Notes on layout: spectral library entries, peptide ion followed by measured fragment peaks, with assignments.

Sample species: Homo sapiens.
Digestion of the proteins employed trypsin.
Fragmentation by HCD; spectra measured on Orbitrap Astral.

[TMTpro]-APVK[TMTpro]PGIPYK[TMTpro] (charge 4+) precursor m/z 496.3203
110.071, Intensität 3
136.076, Intensität 4 (immonium Y)
143.118, Intensität 2
155.081, Intensität 29 (int PG)
179.171, Intensität 2
230.170, Intensität 7
232.176, Intensität 4
233.128, Intensität 20 (int PY-CO)
237.157, Intensität 3
240.171, Intensität 14
261.123, Intensität 3 (int PY)
268.166, Intensität 6 (int PGI)
304.210, Intensität 2
305.214, Intensität 19 (tag ion)
323.225, Intensität 5
347.214, Intensität 2
348.256, Intensität 5 (a1)
355.723, Intensität 3
356.221, Intensität 27 (y3++)
375.247, Intensität 4
376.251, Intensität 43 (b1)
388.289, Intensität 11
451.320, Intensität 33 (y1)
458.526, Intensität 3
461.307, Intensität 4
467.325, Intensität 2
488.842, Intensität 13
489.325, Intensität 2
492.278, Intensität 2
502.338, Intensität 11
502.840, Intensität 100 (b4++)
520.005, Intensität 2
544.376, Intensität 2 (a3)
560.374, Intensität 3
565.883, Intensität 4
572.373, Intensität 7 (b3)
579.374, Intensität 10
579.877, Intensität 60 (b6++)
587.386, Intensität 4 (int K[TMTpro]PG)
589.398, Intensität 4
593.896, Intensität 2
595.700, Intensität 3
612.803, Intensität 2
614.382, Intensität 36 (y2)
619.857, Intensität 3
621.923, Intensität 3
622.424, Intensität 34
626.573, Intensität 2
629.430, Intensität 5 (int PVK[TMTpro])
635.914, Intensität 4
636.419, Intensität 70 (b7++)
700.469, Intensität 3 (int K[TMTpro]PGI)
710.433, Intensität 6
711.436, Intensität 64 (y3)
711.656, Intensität 2
783.500, Intensität 4 (int PVK[TMTpro]PG)
784.518, Intensität 2
844.537, Intensität 4
846.546, Intensität 2
849.549, Intensität 2
896.583, Intensität 2 (int PVK[TMTpro]PGI)
901.326, Intensität 2
998.619, Intensität 2
1002.646, Intensität 2
Estimated confidence: 0.99